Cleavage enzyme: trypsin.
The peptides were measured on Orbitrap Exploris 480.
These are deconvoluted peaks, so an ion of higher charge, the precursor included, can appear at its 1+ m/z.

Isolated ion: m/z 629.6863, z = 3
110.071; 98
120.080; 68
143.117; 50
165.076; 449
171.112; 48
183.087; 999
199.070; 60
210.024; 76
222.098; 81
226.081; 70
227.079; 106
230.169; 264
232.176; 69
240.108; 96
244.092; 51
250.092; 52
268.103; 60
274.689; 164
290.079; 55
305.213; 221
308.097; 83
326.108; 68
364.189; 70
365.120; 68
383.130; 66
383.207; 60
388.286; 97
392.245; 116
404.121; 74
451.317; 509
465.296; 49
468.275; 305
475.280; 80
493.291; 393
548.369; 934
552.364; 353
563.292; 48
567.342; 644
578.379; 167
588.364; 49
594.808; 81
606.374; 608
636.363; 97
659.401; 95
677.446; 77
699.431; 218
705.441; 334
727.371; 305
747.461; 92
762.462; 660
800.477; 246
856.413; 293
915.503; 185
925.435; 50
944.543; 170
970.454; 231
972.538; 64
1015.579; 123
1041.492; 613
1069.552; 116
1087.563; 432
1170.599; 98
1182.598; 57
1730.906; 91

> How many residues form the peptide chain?
Number of residues: 11.

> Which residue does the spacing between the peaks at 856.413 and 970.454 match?
The match is asparagine (N): gap 114.041, residue mass 114.043.

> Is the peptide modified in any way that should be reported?
Yes, it carries a TMTpro tag on the N-terminus, carbamidomethylation on C3 and a TMTpro tag on K11.

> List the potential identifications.
[+304.2071]-YVC[+57.0215]ENAVAQPK[+304.2071] - probable

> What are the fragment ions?
ion	m/z
y1	451.317
y2	548.369
y2(2+)	274.689
y4	747.461
b1	468.275
b2	567.342
b3	727.371
b4	856.413
b5	970.454
b6	1041.492
y3-17	659.401
int(C[+57.0215]EN)	404.121
cleaved tag	305.213

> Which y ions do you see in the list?
y1, y2 and y4.

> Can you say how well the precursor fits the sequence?
Computed m/z 629.6812, giving +8.1 ppm error.

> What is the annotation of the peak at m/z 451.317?
m/z 451.317, ion y1, the last residue (K), charge 1+.